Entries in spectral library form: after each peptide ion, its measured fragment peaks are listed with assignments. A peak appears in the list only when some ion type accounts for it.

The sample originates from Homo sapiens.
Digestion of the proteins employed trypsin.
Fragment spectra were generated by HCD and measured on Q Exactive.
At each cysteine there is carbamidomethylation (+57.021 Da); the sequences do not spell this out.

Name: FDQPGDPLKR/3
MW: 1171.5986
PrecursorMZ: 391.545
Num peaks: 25
84.045 115 Imm-Q-NH3
84.082 84 Imm-K-NH3
86.097 225 Imm-L/I
88.040 46 Imm-D
101.072 180 Imm-Q
120.082 999 Imm-F
127.088 22 internal PG-CO
155.084 39 internal PG
175.121 156 y1
183.152 29 internal PL-CO
211.147 14 internal PL
235.111 113 a2
244.096 80 internal DQ
257.182 245 y4^2+
263.105 77 b2
270.112 112 internal PGD
303.219 56 y2
343.209 31 y6^2+
416.304 72 y3
446.759 125 y8-H2O^2+
447.255 140 y8-NH3^2+
513.358 415 y4
628.384 32 y5
685.406 120 y6
782.460 157 y7
Confidence in the match: almost certain, 99%